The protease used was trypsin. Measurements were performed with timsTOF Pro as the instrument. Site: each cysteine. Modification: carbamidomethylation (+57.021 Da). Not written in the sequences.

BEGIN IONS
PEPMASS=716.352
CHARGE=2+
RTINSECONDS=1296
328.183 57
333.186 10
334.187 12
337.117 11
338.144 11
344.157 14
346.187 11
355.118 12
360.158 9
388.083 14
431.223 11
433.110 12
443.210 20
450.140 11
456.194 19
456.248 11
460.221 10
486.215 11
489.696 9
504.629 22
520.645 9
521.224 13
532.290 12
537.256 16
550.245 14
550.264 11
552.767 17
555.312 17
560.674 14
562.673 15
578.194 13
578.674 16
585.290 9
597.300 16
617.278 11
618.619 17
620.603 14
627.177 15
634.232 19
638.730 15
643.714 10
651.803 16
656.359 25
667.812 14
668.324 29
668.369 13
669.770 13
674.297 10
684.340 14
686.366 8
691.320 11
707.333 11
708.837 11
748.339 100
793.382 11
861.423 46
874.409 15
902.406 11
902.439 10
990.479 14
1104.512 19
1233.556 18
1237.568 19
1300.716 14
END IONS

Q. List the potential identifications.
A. VVEDQLGCPTSAR - very high

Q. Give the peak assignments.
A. y3 +SAR 333.19; y6 +CPT 691.32; y7 +G 748.34; y8 +L 861.42; y8 2+ 431.22; y10 +DQ 1104.51; y10 2+ 552.77; y11 +E 1233.56; y11 2+ 617.28; b3 +VVE 328.18; b4 +D 443.21; y6-NH3 674.30; parent-H2O 2+ 707.33; internal EDQL 486.22